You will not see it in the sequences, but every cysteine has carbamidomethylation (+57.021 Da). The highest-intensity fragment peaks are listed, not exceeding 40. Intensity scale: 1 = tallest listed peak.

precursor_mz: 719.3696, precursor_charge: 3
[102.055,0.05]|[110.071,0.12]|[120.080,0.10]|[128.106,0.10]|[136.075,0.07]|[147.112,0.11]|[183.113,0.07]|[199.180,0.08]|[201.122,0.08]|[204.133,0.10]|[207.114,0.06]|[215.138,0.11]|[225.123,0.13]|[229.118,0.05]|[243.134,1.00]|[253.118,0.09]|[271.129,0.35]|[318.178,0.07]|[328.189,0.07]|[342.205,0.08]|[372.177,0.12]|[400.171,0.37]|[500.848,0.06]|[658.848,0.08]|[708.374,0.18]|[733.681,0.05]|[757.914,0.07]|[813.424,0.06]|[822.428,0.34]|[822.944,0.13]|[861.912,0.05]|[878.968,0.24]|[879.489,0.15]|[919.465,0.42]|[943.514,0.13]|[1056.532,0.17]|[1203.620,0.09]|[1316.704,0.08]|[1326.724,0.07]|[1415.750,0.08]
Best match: [Acetyl]-DLEIEVVLFHPNYNINGK (prob. 99%)
Mods: acetylation on the N-terminus
Molecular formula: C99H150N24O30
Protein's organism: Homo sapiens
Observed mass: 2155.087 Da
Order not shown by the fragments: D1-L2, L8-F9, P11-N12, Y13-I15
Peak annotations:
[102.055,0.05] <imm E>|[110.071,0.12] <imm H>|[120.080,0.10] <imm F>|[128.106,0.10] <?>|[136.075,0.07] <imm Y>|[147.112,0.11] <y1>|[183.113,0.07] <?>|[199.180,0.08] <?>|[201.122,0.08] <internal EV-CO>|[204.133,0.10] <y2>|[207.114,0.06] <?>|[215.138,0.11] <?>|[225.123,0.13] <?>|[229.118,0.05] <internal EV>|[243.134,1.00] <a2>|[253.118,0.09] <b2-H2O>|[271.129,0.35] <b2>|[318.178,0.07] <y3>|[328.189,0.07] <internal EVV>|[342.205,0.08] <internal IEV>|[372.177,0.12] <a3>|[400.171,0.37] <b3>|[500.848,0.06] <?>|[658.848,0.08] <y11 2+>|[708.374,0.18] <y6>|[733.681,0.05] <?>|[757.914,0.07] <y13 2+>|[813.424,0.06] <y14-H2O 2+>|[822.428,0.34] <y14 2+>|[822.944,0.13] <?>|[861.912,0.05] <?>|[878.968,0.24] <y15 2+>|[879.489,0.15] <?>|[919.465,0.42] <y8>|[943.514,0.13] <?>|[1056.532,0.17] <y9>|[1203.620,0.09] <?>|[1316.704,0.08] <b11-H2O>|[1326.724,0.07] <?>|[1415.750,0.08] <y12>

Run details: The sample was taken from Homo sapiens. For digestion, trypsin was used. Dissociation method: HCD.